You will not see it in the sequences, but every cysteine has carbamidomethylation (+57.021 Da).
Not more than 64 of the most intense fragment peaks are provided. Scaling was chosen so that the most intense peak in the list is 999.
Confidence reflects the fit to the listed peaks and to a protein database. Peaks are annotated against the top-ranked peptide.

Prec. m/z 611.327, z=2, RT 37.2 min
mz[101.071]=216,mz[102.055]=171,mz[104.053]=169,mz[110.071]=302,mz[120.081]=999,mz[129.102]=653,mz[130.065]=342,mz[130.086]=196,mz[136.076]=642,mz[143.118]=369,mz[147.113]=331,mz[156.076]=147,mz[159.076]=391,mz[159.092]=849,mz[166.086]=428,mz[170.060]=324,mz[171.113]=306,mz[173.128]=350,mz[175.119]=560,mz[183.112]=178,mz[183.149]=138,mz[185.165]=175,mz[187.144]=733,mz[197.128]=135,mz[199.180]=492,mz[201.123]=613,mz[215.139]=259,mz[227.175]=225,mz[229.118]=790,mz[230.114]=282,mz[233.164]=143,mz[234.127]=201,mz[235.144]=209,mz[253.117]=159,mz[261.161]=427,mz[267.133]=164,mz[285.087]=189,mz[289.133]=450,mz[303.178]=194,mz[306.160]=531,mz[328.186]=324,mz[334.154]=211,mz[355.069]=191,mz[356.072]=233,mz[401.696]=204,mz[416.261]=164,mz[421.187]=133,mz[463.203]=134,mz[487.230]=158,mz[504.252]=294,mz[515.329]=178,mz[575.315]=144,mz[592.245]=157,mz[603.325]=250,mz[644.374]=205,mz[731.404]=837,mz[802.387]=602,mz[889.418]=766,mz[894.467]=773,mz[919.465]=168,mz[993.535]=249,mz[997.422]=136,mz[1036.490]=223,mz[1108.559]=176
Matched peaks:
175.119	y1 +R
303.178	y2 +Q
416.261	y3 +L
515.329	y4 +V
644.374	y5 +E
731.404	y6 +S
894.467	y7 +Y
993.535	y8 +V
1108.559	y9 +D
229.118	b2 +LD
328.186	b3 +V
201.123	a2
101.071	immonium Q
102.055	immonium E
136.076	immonium Y
Leading candidate: LDVYSEVLQR
Match confidence: almost certain, 99%
Mods: none
Share of listed intensity explained: 29%
Cleavages seen: 9 of 9
Probably mixed in: WFSPLECGAR (2+), giving b2 334.154, b3 421.187, y7 802.387, y8 889.418, y9 1036.490

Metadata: Sample origin: Arabidopsis thaliana. The sample: material: anthers; time: flower stage 12-15; genotype: QQS overexpression (35S:QQS-Flag); extract: anti-FLAG immunoprecipitation. Protease: trypsin. Instrument: LTQ, HCD.